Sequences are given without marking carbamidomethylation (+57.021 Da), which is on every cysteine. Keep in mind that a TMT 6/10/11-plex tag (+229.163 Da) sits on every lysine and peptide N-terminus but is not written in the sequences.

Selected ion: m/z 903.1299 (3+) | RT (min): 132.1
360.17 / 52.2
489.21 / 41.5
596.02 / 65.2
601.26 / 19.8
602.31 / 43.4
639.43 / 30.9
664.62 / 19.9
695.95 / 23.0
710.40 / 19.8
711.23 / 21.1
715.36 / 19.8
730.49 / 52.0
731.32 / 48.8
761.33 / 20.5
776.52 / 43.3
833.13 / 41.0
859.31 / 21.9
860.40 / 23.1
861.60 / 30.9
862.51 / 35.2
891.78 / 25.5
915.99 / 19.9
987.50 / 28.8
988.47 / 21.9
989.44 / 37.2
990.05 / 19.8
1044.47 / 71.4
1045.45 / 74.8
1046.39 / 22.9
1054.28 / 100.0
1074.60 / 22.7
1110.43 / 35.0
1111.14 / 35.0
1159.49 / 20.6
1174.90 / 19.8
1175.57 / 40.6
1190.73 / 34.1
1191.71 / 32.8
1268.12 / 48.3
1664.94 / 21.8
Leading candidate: GSQVNFSQISCLLGQQELEGQR - 99%
PTMs: only the fixed ones
Molecular formula: C111[13C]4H188N33[15N]O39S
Precursor error: +3.0 ppm
Explained intensity: 50%
Cleavages seen: 12 of 21
Order not shown by the fragments: G1-V4, S7-I9, C11-L13, G20-R22
Fragment ions:
  360.17 y3
  489.21 y4
  601.26 b4
  602.31 y5
  639.43 b10^2
  710.40 b11-H2O^2
  715.36 b5
  731.32 y6
  859.31 y7
  862.51 b6
  915.99 b15-H2O^2
  987.50 y8
  988.47 y8 13C
  989.44 b16^2
  1044.47 y9
  1054.28 y18^2
  1110.43 b18^2
  1174.90 b19^2
  1190.73 b9

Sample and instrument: This sample is of Paratrimastix pyriformis origin. The sample: material: cells; tmt channels: differential centrifugation subcellular fractions (LOPIT). Protein cleavage by trypsin. The measurements used Orbitrap Fusion as the mass spectrometer and CID for fragmentation. Fragment masses are of low resolution, good to about 0.5 m/z.